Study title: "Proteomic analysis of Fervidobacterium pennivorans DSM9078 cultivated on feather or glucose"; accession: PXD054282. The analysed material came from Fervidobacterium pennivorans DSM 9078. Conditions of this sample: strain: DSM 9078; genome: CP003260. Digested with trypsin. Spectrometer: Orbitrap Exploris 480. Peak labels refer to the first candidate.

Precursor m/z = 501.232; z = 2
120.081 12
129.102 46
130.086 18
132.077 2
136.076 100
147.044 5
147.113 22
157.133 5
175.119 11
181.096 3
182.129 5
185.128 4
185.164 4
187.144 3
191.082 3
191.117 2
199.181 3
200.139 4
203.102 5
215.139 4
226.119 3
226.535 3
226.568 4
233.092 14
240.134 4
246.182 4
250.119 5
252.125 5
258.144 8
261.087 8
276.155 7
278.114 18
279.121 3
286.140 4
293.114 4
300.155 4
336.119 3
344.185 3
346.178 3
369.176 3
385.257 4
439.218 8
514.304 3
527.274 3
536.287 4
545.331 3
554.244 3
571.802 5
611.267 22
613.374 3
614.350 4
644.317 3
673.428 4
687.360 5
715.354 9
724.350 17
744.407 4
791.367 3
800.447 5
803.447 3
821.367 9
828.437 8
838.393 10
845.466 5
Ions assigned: 136.08 = immonium Y, 129.10 = y1-H2O, 147.11 = y1, 611.27 = y5, 130.09 = y1-NH3, 278.11 = b2, 724.35 = y6, 838.39 = y7, 821.37 = y7-NH3, 258.14 = y2-H2O, 439.22 = y3, 261.09 = b2-NH3, 276.16 = y2, 250.12 = a2, 286.14 = int(IGD), 293.11 = int(YE), 554.24 = y4, 336.12 = int(GDY)
Match: YNIGDYEK - very strong, 99%
Modifications: none | Elemental formula: C45H64N10O16 | Backbone bonds with an ion: 7 of 7 | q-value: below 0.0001 | From protein: Tetratricopeptide repeat protein (Ferpe_1288, H9UCX5) | Protein's organism: Fervidobacterium pennivorans | Measured neutral mass: 1000.449 Da | Cleavage: one end was not made by the enzyme